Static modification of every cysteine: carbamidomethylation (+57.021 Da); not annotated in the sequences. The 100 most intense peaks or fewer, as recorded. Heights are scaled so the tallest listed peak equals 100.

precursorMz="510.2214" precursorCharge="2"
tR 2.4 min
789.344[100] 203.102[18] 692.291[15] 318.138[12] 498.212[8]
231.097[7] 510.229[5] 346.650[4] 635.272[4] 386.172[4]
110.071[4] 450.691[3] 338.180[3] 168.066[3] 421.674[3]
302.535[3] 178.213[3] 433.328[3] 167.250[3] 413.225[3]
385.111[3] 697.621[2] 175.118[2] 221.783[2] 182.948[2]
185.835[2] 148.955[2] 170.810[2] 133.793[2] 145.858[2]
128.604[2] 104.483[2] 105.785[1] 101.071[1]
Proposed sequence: TEPGHCYR [99%]
PTMs: only the fixed ones
Molecular formula: C42H62N14O14S
Calculated monoisotopic mass: 1018.4291 Da
Bonds covered: 6 of 7
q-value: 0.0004
Order not fixed by the main ion series: T1-E2
Ion assignments: 789.34 -> y6, 203.10 -> a2, 692.29 -> y5, 318.14 -> y4++, 498.21 -> y3, 231.10 -> b2, 346.65 -> y5++, 635.27 -> y4, 110.07 -> imm H, 450.69 -> y7-H2O++, 338.18 -> y2, 175.12 -> y1

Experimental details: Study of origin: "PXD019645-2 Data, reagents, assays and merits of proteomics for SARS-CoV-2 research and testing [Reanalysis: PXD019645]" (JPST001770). The digestion used trypsin. Data were collected on Orbitrap Fusion Lumos.